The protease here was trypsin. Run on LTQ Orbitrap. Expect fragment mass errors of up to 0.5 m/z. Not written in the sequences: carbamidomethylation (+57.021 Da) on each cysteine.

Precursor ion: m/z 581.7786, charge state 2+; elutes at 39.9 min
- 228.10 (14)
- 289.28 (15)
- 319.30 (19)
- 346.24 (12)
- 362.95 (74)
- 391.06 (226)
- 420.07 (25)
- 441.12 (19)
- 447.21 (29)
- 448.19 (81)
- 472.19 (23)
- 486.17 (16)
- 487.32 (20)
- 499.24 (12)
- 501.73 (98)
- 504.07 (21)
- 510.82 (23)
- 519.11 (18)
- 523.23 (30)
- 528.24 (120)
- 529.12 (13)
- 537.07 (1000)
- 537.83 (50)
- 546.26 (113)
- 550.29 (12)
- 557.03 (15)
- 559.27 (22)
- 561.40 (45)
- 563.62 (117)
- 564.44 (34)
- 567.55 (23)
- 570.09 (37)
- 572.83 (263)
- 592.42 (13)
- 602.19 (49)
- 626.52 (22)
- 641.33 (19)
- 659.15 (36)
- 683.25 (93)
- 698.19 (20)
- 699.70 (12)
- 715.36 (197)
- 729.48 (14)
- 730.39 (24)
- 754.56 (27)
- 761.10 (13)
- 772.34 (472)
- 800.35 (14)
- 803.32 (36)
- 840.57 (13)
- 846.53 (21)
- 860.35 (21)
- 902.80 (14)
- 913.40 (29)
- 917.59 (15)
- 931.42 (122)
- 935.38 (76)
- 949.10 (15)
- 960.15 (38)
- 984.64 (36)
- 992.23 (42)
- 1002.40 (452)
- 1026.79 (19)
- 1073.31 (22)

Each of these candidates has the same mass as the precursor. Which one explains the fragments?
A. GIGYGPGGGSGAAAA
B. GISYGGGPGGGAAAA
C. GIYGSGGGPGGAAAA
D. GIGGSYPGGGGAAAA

A, i.e. GIGYGPGGGSGAAAA.

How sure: firm, 99%
Assignments: [(391.06, "b4"), (420.07, "a5"), (447.21, "y6"), (448.19, "b5"), (504.07, "y7"), (528.24, "b6-NH3"), (529.12, "b6-NH3 isotope"), (561.40, "y8"), (572.83, "precursor-H2O^2+"), (602.19, "b7"), (659.15, "b8"), (698.19, "b9-H2O"), (715.36, "y10"), (772.34, "y11"), (803.32, "b10"), (860.35, "b11"), (913.40, "b12-H2O"), (931.42, "b12"), (935.38, "y12"), (1002.40, "b13"), (1073.31, "b14")]